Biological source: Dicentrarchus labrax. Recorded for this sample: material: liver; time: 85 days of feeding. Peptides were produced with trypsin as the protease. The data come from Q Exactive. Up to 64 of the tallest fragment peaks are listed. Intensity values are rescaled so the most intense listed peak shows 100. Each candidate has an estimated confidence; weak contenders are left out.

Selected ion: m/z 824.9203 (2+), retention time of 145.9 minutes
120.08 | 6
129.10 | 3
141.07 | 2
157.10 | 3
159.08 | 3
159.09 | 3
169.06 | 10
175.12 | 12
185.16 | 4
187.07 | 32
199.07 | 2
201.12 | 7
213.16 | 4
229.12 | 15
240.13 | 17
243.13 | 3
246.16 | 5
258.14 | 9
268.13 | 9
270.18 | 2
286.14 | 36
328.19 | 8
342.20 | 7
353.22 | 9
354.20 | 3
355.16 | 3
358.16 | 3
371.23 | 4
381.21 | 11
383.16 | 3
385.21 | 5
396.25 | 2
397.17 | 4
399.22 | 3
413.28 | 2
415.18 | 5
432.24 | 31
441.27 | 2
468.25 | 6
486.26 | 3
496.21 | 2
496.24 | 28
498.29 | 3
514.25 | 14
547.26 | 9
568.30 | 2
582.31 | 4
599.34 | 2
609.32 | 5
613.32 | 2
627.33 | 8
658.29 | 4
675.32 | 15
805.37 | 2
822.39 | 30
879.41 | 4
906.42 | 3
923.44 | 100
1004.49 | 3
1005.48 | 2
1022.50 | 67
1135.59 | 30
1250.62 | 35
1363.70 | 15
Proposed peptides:
* EGVLDLVTFQDWAR (99%)
Theoretical neutral mass: 1647.8257 Da; Matched intensity: 88%; Bonds covered: 12 of 13; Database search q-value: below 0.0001
Assignments:
m/z 175.12: y1+
m/z 246.16: y2+
m/z 432.24: y3+
m/z 547.26: y4+
m/z 675.32: y5+
m/z 822.39: y6+
m/z 923.44: y7+
m/z 1022.50: y8+
m/z 1135.59: y9+
m/z 568.30: y9++
m/z 1250.62: y10+
m/z 1363.70: y11+
m/z 187.07: b2+
m/z 286.14: b3+
m/z 399.22: b4+
m/z 514.25: b5+
m/z 627.33: b6+
m/z 658.29: y5-NH3+
m/z 805.37: y6-NH3+
m/z 906.42: y7-NH3+
m/z 1004.49: y8-H2O+
m/z 1005.48: y8-NH3+
m/z 169.06: b2-H2O+
m/z 268.13: b3-H2O+
m/z 381.21: b4-H2O+
m/z 496.24: b5-H2O+
m/z 609.32: b6-H2O+
m/z 159.08: a2+
m/z 258.14: a3+
m/z 371.23: a4+
m/z 486.26: a5+
m/z 599.34: a6+
m/z 129.10: int GV-CO
m/z 157.10: int GV
m/z 185.16: int VL-CO
m/z 201.12: int VT
m/z 213.16: int VL
m/z 229.12: int LD
m/z 270.18: int GVL
m/z 328.19: int VLD
m/z 342.20: int LDL
m/z 385.21: int GVLD
m/z 441.27: int VLDL
m/z 120.08: imm F
m/z 159.09: imm W